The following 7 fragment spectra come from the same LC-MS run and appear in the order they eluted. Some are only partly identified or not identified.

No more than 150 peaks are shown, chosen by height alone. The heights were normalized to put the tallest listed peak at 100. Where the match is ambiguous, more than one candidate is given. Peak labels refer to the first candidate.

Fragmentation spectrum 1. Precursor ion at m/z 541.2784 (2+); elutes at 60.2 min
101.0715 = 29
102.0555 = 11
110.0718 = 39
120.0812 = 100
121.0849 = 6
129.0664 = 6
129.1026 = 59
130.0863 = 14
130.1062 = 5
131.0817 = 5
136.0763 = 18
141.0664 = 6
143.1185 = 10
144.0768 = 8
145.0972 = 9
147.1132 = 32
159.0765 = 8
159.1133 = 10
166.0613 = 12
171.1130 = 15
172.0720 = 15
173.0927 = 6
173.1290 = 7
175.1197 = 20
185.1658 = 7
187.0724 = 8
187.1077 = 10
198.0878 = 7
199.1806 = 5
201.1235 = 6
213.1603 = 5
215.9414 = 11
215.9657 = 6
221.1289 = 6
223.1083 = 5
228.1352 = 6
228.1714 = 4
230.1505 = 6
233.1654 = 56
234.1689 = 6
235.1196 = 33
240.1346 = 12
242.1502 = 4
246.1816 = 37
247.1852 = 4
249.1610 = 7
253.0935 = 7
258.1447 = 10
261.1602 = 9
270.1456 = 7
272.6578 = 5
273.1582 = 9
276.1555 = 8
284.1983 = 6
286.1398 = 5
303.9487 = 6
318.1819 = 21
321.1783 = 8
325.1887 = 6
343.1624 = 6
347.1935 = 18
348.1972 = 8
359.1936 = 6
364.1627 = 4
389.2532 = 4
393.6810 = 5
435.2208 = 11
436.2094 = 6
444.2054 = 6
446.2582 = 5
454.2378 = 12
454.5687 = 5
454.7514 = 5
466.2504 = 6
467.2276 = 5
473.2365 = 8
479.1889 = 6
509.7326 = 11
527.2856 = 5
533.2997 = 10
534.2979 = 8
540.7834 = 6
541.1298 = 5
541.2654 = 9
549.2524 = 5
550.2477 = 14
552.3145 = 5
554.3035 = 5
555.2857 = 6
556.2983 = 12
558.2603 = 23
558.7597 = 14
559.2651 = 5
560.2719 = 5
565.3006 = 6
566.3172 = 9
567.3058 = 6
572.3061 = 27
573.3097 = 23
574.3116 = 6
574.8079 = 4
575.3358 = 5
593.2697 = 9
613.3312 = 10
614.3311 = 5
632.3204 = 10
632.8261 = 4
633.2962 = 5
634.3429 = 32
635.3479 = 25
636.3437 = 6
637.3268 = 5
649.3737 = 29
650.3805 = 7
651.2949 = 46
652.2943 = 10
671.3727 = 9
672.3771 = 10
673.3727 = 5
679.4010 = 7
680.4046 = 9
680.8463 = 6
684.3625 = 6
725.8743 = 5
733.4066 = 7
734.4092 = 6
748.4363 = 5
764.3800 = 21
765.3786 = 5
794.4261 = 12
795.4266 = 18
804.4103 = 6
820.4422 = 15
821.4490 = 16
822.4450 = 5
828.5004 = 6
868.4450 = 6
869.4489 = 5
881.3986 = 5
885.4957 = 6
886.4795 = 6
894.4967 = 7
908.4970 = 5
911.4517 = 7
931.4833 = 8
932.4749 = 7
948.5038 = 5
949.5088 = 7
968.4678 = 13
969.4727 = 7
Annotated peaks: [(120.0812, "imm(F)"), (121.0849, "imm(F) M+1"), (129.1026, "y(1)-H2O"), (130.0863, "y(1)-NH3"), (130.1062, "y(1)-H2O M+1"), (143.1185, "a(2)"), (147.1132, "y(1)"), (171.1130, "b(2)"), (318.1819, "b(3)"), (321.1783, "y(3)"), (435.2208, "y(4)"), (550.2477, "y(5)"), (651.2949, "y(6)"), (652.2943, "y(6) M+1"), (764.3800, "y(7)"), (765.3786, "y(7) M+1"), (911.4517, "y(8)"), (968.4678, "y(9)"), (969.4727, "y(9) M+1")]
Peptide call: LGFITN(+0.98)NSSK
Match probability: 70%
Not ruled out: LGFITNN(+0.98)SSK (30%)

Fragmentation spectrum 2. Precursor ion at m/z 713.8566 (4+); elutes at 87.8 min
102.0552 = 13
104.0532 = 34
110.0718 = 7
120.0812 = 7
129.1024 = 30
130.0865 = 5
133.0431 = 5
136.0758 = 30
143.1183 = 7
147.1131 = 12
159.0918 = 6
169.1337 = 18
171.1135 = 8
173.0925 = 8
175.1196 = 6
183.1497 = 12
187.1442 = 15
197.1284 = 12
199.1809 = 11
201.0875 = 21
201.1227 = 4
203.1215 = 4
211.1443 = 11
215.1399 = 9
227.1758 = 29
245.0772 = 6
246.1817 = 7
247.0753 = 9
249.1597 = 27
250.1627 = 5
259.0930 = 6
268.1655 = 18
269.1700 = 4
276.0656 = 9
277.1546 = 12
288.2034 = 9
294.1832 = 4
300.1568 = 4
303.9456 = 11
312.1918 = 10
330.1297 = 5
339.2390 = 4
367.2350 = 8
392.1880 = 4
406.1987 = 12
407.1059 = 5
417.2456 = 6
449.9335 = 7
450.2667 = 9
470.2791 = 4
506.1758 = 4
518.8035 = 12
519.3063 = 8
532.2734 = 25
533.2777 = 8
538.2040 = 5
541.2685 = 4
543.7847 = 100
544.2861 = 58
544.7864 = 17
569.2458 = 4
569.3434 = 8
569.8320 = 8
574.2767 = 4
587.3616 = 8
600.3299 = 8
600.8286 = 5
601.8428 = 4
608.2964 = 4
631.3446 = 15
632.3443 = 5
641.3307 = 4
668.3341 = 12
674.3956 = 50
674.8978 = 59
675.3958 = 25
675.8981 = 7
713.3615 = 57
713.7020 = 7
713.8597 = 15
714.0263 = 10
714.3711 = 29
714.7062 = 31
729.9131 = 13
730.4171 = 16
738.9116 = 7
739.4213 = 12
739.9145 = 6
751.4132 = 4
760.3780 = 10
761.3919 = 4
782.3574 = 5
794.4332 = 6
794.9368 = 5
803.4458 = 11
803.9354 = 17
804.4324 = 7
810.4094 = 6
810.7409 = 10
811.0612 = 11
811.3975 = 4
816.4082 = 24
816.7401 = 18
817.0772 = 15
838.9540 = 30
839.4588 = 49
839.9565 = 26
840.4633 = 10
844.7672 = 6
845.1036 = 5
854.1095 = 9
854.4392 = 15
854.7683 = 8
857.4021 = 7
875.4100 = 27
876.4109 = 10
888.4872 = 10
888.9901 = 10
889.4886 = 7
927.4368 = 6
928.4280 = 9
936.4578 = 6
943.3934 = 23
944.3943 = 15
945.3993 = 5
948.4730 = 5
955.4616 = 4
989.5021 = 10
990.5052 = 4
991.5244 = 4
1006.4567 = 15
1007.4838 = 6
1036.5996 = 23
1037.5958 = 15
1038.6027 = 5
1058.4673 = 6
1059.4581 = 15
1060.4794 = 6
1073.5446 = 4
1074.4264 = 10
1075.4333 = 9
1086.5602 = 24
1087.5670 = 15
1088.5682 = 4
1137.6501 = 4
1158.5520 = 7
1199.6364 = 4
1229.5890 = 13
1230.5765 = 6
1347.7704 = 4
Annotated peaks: [(102.0552, "imm(E)"), (104.0532, "imm(M)"), (110.0718, "imm(H)"), (129.1024, "y(1)-H2O"), (130.0865, "y(1)-NH3"), (133.0431, "imm(C(cam))"), (136.0758, "imm(Y)"), (147.1131, "y(1)"), (246.1817, "y(2)"), (249.1597, "a(2)"), (250.1627, "a(2) M+1"), (268.1655, "y(7)+++"), (277.1546, "b(2)"), (294.1832, "y(5)++"), (300.1568, "VAE internal"), (312.1918, "PIT internal"), (330.1297, "AEE internal"), (406.1987, "b(3)"), (407.1059, "C(+57.02)DM internal"), (449.9335, "y(12)+++"), (450.2667, "y(12)+++ M+1"), (470.2791, "y(8)++"), (506.1758, "VC(+57.02)DM internal"), (518.8035, "y(9)++"), (519.3063, "y(9)++ M+1"), (587.3616, "y(5)"), (668.3341, "b(5)"), (674.3956, "y(12)++"), (674.8978, "y(12)++ M+1"), (675.3958, "y(12)++ M+2"), (675.8981, "y(12)++ M+3"), (729.9131, "y(13)-H2O++"), (730.4171, "y(13)-NH3++"), (738.9116, "y(13)++"), (794.4332, "y(14)-H2O++"), (794.9368, "y(14)-H2O++ M+1"), (803.4458, "y(14)++"), (838.9540, "y(15)++"), (839.4588, "y(15)++ M+1"), (839.9565, "y(15)++ M+2"), (840.4633, "y(15)++ M+3"), (888.4872, "y(16)++"), (888.9901, "y(16)++ M+1"), (889.4886, "y(16)++ M+2"), (943.3934, "b(7)"), (944.3943, "b(7) M+1"), (945.3993, "b(7) M+2"), (1036.5996, "y(9)"), (1037.5958, "y(9) M+1"), (1038.6027, "y(9) M+2"), (1074.4264, "b(8)"), (1075.4333, "b(8) M+1"), (1137.6501, "y(10)"), (1347.7704, "y(12)")]
Peptide call: YIEYVC(+57.02)DMVAEEPITPHSKPMLVK selected as M+3
Match probability: 99%
Elemental formula: C128H201N29O38S3 | Share of listed intensity explained: 41% | Bonds covered: 16 of 23 | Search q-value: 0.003

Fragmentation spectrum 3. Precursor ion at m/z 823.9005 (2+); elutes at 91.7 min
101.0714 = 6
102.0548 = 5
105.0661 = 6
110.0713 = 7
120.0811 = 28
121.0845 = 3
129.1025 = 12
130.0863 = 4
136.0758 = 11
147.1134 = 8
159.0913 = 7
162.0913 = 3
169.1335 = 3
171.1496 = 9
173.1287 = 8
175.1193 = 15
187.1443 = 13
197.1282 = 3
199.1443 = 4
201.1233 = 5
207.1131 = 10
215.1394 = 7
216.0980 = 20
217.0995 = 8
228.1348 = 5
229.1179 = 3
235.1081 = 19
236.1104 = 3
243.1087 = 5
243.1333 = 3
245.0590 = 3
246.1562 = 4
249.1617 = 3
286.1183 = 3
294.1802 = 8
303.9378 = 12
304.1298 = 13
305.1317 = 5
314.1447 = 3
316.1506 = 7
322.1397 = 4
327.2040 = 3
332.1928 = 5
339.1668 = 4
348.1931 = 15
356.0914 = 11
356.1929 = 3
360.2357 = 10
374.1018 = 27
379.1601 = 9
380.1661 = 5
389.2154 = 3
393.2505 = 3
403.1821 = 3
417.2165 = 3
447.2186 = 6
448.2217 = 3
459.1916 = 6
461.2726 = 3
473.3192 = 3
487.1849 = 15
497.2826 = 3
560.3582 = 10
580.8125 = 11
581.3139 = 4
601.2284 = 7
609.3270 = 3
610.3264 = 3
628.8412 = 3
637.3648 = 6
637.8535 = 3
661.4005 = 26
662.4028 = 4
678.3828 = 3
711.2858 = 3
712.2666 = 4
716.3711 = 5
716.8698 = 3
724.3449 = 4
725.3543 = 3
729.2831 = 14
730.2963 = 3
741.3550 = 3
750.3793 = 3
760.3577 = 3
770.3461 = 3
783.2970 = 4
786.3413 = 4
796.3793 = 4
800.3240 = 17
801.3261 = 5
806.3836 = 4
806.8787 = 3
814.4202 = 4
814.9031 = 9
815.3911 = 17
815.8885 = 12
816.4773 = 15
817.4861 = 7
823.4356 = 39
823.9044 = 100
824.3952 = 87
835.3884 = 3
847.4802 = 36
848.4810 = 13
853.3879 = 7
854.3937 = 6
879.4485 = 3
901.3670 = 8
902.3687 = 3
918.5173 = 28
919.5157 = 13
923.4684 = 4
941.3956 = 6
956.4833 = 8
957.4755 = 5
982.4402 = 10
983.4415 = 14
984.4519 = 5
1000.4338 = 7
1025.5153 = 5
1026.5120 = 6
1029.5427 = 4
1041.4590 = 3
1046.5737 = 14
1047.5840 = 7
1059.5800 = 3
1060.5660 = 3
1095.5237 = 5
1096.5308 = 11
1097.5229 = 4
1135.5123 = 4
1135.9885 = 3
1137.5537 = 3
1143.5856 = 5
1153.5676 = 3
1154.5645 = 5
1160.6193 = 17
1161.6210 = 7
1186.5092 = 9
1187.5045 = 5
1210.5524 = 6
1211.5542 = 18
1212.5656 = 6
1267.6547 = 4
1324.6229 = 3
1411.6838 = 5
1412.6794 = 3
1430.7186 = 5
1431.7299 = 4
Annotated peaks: [(101.0714, "imm(Q)"), (102.0548, "imm(E)"), (159.0913, "imm(W)"), (175.1193, "y(1)"), (245.0590, "b(2)"), (314.1447, "NQA internal"), (356.0914, "b(3)-H2O"), (356.1929, "LNQ internal"), (360.2357, "y(3)"), (374.1018, "b(3)"), (459.1916, "a(4)"), (473.3192, "y(4)"), (487.1849, "b(4)"), (580.8125, "y(10)++"), (581.3139, "y(10)++ M+1"), (601.2284, "b(5)"), (628.8412, "y(11)-NH3++"), (661.4005, "y(6)"), (662.4028, "y(6) M+1"), (712.2666, "b(6)-NH3"), (729.2831, "b(6)"), (783.2970, "b(7)-NH3"), (800.3240, "b(7)"), (801.3261, "b(7) M+1"), (814.9031, "precursor-H2O++"), (815.3911, "precursor-NH3++"), (815.8885, "precursor-NH3++ M+1"), (823.9044, "precursor++"), (847.4802, "y(7)"), (848.4810, "y(7) M+1"), (918.5173, "y(8)"), (919.5157, "y(8) M+1"), (1029.5427, "y(9)-NH3"), (1046.5737, "y(9)"), (1047.5840, "y(9) M+1"), (1143.5856, "y(10)-NH3"), (1160.6193, "y(10)"), (1161.6210, "y(10) M+1")]
Peptide call: C(+39.99)TELNQAWTSLGKR
Match probability: 70%
Not ruled out: something unlisted (30%)

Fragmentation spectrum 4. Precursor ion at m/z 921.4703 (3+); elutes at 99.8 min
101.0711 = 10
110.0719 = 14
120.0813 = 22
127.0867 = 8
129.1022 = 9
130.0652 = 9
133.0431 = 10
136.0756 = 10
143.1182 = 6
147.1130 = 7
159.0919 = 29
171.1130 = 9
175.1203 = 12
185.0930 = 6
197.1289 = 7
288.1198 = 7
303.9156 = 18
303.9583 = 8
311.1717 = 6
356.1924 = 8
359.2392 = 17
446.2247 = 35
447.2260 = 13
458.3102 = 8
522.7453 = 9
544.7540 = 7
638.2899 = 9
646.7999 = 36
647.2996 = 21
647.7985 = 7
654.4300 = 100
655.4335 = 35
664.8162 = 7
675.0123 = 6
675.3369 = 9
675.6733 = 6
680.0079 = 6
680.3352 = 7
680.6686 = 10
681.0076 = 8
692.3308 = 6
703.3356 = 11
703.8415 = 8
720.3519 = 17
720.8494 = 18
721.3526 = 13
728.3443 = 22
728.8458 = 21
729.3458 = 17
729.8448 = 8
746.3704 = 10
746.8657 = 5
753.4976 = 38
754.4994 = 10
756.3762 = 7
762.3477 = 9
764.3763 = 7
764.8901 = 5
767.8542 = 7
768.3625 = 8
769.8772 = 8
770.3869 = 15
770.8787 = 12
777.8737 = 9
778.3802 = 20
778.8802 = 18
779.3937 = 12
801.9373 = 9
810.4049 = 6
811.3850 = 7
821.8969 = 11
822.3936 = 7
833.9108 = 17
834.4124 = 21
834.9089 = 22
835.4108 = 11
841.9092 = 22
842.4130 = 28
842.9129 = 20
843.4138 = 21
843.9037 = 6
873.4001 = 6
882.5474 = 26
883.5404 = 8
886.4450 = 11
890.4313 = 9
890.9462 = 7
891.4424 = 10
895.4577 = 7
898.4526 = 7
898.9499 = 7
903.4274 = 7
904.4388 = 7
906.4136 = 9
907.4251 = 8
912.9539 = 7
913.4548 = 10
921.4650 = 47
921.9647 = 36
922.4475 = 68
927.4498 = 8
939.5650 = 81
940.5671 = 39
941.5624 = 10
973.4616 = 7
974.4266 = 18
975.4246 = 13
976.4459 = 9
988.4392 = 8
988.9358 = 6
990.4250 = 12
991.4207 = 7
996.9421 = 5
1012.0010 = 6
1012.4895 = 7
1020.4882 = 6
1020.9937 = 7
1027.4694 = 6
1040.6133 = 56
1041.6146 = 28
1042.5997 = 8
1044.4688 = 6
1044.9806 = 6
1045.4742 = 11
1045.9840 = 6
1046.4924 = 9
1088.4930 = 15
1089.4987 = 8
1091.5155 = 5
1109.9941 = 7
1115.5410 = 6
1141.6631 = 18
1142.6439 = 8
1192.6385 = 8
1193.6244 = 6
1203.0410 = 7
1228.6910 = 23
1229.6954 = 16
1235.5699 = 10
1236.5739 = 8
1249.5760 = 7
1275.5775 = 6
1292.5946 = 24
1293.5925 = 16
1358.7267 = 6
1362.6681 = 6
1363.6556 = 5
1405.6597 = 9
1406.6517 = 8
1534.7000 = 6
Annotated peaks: [(110.0719, "imm(H)"), (120.0813, "imm(F)"), (143.1182, "GL-CO internal"), (171.1130, "GL internal"), (175.1203, "y(1)"), (197.1289, "VP internal"), (288.1198, "TGE internal"), (359.2392, "y(3)"), (447.2260, "FGLE internal"), (458.3102, "y(4)"), (544.7540, "b(9)++"), (638.2899, "b(11)-NH3++"), (646.7999, "b(11)++"), (647.2996, "b(11)++ M+1"), (647.7985, "b(11)++ M+2"), (654.4300, "y(6)"), (655.4335, "y(6) M+1"), (703.3356, "b(12)++"), (703.8415, "b(12)++ M+1"), (753.4976, "y(7)"), (754.4994, "y(7) M+1"), (767.8542, "b(13)++"), (768.3625, "b(13)++ M+1"), (811.3850, "b(14)++"), (882.5474, "y(8)"), (886.4450, "b(7)"), (895.4577, "y(17)++"), (903.4274, "b(16)-H2O++"), (939.5650, "y(9)"), (940.5671, "y(9) M+1"), (941.5624, "y(9) M+2"), (973.4616, "b(8)"), (996.9421, "b(18)-NH3++"), (1040.6133, "y(10)"), (1041.6146, "y(10) M+1"), (1046.4924, "b(19)-NH3++"), (1088.4930, "b(9)"), (1089.4987, "b(9) M+1"), (1141.6631, "y(11)"), (1228.6910, "y(12)"), (1229.6954, "y(12) M+1"), (1235.5699, "b(10)"), (1236.5739, "b(10) M+1"), (1275.5775, "b(11)-NH3"), (1292.5946, "b(11)"), (1293.5925, "b(11) M+1"), (1405.6597, "b(12)"), (1406.6517, "b(12) M+1"), (1534.7000, "b(13)")]
Peptide call: K(+43.01)TFSHELSDFGLESTTGEVPVVAIR
Match probability: 35%
Not ruled out: (+43.01)-KTFSHELSDFGLESTTGEVPVVAIR (15%); something unlisted (50%)

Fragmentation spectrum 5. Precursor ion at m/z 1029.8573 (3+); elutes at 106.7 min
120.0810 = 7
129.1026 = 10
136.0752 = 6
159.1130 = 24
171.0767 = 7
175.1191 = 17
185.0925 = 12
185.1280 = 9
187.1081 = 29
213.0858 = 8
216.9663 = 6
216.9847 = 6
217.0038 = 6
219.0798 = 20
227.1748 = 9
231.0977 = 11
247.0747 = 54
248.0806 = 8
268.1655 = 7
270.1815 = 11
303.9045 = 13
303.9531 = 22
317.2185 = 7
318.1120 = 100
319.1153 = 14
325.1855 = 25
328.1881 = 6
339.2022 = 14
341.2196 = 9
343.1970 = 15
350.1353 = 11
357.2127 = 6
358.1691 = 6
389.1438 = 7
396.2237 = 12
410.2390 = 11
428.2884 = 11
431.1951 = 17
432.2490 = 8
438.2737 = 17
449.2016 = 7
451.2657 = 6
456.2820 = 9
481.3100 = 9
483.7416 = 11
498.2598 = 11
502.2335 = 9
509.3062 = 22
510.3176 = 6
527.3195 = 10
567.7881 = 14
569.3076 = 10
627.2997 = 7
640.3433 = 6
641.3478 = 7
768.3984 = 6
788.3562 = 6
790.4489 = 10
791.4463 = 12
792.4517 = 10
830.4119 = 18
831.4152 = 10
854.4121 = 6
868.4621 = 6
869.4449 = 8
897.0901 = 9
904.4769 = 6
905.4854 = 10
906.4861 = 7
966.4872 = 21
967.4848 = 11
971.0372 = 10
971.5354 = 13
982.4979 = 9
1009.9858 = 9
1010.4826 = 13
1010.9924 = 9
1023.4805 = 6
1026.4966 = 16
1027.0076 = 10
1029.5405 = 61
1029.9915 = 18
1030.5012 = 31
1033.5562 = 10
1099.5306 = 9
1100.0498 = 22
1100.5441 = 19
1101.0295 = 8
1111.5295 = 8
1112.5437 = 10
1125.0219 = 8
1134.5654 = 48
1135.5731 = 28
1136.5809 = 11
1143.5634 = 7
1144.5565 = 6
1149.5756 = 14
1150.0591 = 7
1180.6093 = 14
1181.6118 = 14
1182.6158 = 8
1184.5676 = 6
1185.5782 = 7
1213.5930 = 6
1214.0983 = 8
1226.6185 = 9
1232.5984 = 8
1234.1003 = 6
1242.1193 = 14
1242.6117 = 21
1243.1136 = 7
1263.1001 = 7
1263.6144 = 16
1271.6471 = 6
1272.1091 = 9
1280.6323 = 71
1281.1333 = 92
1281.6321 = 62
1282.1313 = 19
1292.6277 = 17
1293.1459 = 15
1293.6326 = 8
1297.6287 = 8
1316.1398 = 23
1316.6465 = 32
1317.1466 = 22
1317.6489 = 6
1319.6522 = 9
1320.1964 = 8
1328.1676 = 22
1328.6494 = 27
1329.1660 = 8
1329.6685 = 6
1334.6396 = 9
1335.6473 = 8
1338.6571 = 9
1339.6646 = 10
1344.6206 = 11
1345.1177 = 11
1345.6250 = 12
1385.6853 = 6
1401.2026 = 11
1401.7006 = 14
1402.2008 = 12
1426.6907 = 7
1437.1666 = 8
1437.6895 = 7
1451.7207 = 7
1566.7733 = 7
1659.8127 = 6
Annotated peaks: [(159.1130, "a(2)"), (175.1191, "y(1)"), (187.1081, "b(2)"), (268.1655, "b(3)-H2O"), (270.1815, "VGL internal"), (325.1855, "b(4)-H2O"), (339.2022, "GLAP internal"), (341.2196, "VGLA internal"), (343.1970, "b(4)"), (396.2237, "PGQL internal"), (428.2884, "a(5)"), (438.2737, "b(5)-H2O"), (456.2820, "b(5)"), (483.7416, "y(7)++"), (498.2598, "y(3)"), (509.3062, "b(6)-H2O"), (527.3195, "b(6)"), (567.7881, "y(9)++"), (627.2997, "y(4)"), (791.4463, "b(9)-H2O"), (792.4517, "b(9)-H2O M+1"), (966.4872, "y(7)"), (967.4848, "y(7) M+1"), (1134.5654, "y(9)"), (1135.5731, "y(9) M+1"), (1136.5809, "y(9) M+2"), (1263.6144, "y(10)"), (1272.1091, "y(22)-NH3++"), (1280.6323, "y(22)++"), (1281.1333, "y(22)++ M+1"), (1281.6321, "y(22)++ M+2"), (1282.1313, "y(22)++ M+3"), (1316.1398, "y(23)++"), (1316.6465, "y(23)++ M+1"), (1317.1466, "y(23)++ M+2"), (1317.6489, "y(23)++ M+3"), (1334.6396, "y(11)"), (1335.6473, "y(11) M+1"), (1401.2026, "y(25)++"), (1401.7006, "y(25)++ M+1"), (1402.2008, "y(25)++ M+2")]
Peptide call: SVVGLAPGQLILEC(+57.02)SVEAEPAPEIEWHR selected as M+1
Match probability: 90%
Elemental formula: C137H216N36O43S | Share of listed intensity explained: 39% | Bonds covered: 12 of 27 | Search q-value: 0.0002

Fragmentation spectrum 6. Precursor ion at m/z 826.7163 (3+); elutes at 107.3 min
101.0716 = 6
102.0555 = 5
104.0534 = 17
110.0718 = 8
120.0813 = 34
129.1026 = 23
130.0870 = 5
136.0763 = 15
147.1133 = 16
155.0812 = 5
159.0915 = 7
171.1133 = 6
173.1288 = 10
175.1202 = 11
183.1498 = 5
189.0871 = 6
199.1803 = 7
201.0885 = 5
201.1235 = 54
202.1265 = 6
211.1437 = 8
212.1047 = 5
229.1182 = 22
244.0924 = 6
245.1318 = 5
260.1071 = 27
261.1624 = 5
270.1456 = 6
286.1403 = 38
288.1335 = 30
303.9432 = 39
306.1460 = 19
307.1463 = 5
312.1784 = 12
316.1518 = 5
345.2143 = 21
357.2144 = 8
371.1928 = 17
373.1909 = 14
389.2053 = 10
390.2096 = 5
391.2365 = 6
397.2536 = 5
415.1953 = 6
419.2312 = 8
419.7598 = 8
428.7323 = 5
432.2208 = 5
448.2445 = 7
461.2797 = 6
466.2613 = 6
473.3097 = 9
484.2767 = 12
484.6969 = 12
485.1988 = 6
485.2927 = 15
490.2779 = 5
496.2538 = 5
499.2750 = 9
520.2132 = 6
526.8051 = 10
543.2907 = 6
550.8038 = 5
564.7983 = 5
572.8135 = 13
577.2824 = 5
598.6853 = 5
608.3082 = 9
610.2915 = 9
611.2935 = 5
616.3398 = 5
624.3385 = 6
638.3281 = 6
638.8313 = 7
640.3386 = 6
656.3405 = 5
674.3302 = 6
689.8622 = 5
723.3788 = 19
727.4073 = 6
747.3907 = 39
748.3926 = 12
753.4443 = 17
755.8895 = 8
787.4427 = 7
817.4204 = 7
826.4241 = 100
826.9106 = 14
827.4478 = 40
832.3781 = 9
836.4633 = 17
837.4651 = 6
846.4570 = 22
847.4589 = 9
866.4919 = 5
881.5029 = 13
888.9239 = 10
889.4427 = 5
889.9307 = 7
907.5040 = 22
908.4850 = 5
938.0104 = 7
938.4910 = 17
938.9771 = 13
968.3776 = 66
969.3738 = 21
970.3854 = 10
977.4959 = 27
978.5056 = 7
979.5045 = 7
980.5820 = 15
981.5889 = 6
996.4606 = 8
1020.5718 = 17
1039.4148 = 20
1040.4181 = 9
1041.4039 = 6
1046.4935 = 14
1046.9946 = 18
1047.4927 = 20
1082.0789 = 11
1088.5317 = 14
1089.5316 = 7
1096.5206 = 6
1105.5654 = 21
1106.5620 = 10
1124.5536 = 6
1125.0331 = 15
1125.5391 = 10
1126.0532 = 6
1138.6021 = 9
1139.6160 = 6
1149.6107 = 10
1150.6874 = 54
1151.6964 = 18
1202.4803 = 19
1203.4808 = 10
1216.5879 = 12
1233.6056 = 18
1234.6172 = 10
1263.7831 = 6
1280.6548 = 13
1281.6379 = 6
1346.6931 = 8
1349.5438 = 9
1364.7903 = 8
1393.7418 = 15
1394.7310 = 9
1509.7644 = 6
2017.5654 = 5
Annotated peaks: [(102.0555, "imm(E)"), (104.0534, "imm(M)"), (120.0813, "imm(F)"), (129.1026, "y(1)-H2O"), (130.0870, "y(1)-NH3"), (136.0763, "imm(Y)"), (147.1133, "y(1)"), (159.0915, "imm(W)"), (415.1953, "b(3)"), (484.6969, "y(7)++"), (485.1988, "y(7)++ M+1"), (490.2779, "b(8)-H2O++"), (499.2750, "b(8)++"), (520.2132, "y(8)++"), (543.2907, "b(4)"), (564.7983, "b(9)++"), (638.3281, "b(10)++"), (638.8313, "b(10)++ M+1"), (640.3386, "b(5)"), (968.3776, "y(7)"), (969.3738, "y(7) M+1"), (970.3854, "y(7) M+2"), (1039.4148, "y(8)"), (1040.4181, "y(8) M+1"), (1202.4803, "y(9)"), (1203.4808, "y(9) M+1"), (1349.5438, "y(10)"), (1509.7644, "b(12)")]
Peptide call: REEKPLLMMFYAPWC(+57.02)SMC(+57.02)K selected as M+1
Match probability: 99%
Elemental formula: C110H169N27O28S5 | Share of listed intensity explained: 19% | Bonds covered: 9 of 18 | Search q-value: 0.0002

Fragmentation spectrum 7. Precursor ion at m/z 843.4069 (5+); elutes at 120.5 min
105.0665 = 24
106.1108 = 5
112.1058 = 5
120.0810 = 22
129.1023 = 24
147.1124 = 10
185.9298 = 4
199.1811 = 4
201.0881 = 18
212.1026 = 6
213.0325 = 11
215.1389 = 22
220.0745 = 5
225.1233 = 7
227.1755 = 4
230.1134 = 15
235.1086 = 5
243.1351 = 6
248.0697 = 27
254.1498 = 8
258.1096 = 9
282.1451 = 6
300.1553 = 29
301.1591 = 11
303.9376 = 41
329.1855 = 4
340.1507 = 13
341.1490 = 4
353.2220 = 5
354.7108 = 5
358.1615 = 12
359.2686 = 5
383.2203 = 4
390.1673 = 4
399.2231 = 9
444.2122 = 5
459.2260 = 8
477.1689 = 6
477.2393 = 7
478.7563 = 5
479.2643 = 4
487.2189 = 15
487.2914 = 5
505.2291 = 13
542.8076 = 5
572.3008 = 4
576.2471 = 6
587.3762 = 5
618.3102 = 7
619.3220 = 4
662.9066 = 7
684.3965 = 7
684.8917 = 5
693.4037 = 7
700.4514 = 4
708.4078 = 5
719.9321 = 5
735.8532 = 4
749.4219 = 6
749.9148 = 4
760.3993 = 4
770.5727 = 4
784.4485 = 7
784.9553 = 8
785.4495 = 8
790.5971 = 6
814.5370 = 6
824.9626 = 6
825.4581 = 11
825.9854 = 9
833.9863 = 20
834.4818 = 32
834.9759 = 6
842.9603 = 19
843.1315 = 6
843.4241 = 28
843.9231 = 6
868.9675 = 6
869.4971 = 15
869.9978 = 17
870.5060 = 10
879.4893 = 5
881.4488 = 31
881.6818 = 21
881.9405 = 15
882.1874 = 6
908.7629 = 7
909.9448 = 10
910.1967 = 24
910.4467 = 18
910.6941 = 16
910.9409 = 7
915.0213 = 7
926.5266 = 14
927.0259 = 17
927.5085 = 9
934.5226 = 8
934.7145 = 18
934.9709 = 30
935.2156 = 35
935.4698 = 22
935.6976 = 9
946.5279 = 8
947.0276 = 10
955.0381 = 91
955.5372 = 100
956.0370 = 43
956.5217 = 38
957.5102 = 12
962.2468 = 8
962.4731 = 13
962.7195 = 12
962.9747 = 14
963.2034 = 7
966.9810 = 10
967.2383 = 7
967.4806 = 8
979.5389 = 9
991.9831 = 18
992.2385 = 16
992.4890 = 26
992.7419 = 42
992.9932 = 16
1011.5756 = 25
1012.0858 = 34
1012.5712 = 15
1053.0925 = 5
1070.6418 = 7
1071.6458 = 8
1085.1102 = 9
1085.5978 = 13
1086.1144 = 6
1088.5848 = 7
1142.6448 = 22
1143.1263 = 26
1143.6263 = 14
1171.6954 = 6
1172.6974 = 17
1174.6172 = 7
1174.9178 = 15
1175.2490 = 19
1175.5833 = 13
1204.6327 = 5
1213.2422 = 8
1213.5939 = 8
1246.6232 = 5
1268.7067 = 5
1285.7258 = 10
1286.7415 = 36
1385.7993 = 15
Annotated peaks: [(120.0810, "imm(F)"), (220.0745, "a(2)"), (248.0697, "b(2)"), (477.1689, "b(4)"), (478.7563, "y(9)++"), (487.2914, "y(4)"), (542.8076, "y(10)++"), (576.2471, "b(5)"), (749.4219, "y(14)++"), (760.3993, "y(7)"), (879.4893, "y(16)++"), (915.0213, "y(17)++"), (956.5217, "y(9)"), (979.5389, "y(18)++"), (1053.0925, "y(19)++"), (1088.5848, "y(20)++")]
Peptide call: SC(+57.02)TQVDPEMEEKDEETKAFEAFLSNIVKPVASDIQAR selected as M+1
Match probability: 90%
Elemental formula: C180H287N47O65S2 | Share of listed intensity explained: 8% | Bonds covered: 13 of 36 | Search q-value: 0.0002

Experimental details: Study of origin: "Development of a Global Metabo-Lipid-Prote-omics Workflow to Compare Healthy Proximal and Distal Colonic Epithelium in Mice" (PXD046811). In terms of species, the sample is from Mus musculus. enzyme=trypsin. For these measurements the instrument was Q Exactive HF-X and fragmentation was done by HCD.